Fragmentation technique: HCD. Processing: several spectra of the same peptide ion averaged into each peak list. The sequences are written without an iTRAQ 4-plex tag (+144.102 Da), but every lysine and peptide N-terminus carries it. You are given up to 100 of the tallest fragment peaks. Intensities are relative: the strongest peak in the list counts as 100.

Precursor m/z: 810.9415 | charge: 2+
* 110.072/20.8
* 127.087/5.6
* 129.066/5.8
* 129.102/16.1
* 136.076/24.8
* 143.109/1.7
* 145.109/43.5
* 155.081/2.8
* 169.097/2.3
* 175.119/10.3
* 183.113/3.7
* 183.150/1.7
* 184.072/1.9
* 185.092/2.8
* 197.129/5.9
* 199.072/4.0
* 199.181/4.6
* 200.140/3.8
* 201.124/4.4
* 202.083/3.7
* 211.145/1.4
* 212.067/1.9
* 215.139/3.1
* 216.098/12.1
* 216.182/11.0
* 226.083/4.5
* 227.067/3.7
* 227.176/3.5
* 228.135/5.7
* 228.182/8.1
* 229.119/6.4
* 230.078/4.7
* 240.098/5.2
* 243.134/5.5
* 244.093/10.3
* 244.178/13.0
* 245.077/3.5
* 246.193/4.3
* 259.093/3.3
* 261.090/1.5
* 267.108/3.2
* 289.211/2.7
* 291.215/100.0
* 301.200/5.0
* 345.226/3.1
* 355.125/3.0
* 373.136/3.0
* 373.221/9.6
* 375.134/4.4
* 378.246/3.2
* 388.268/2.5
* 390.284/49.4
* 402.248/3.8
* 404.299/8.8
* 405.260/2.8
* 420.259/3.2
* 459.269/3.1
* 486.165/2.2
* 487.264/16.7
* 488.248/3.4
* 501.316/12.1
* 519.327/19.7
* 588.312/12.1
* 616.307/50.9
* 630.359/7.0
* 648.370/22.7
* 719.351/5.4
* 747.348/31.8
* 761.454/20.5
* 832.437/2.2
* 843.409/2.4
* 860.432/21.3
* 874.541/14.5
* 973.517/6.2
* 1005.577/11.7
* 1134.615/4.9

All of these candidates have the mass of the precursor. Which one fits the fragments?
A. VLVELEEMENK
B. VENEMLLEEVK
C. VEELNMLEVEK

Answer: B, VENEMLLEEVK. The number of matched b and y ions is 3 for A, 15 for B and 9 for C.

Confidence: confident
Matched peaks:
145.11	cleaved tag
199.18	LL-CO internal
201.12	EV-CO internal
215.14	LE-CO internal
216.10	EN-CO internal
216.18	a1
226.08	EN-H2O internal
227.18	LL internal
229.12	EV internal
243.13	LE internal
244.09	EN internal
244.18	b1
259.09	EE internal
261.09	EM internal
291.22	y1
345.23	a2
355.13	ENE-H2O internal
373.14	ENE internal
373.22	b2
375.13	NEM internal
390.28	y2
459.27	a3
487.26	b3
501.32	y3-H2O
519.33	y3
588.31	a4
616.31	b4
630.36	y4-H2O
648.37	y4
719.35	a5
747.35	b5
761.45	y5
832.44	a6
843.41	b6-NH3
860.43	b6
874.54	y6
973.52	b7
1005.58	y7
1134.62	y8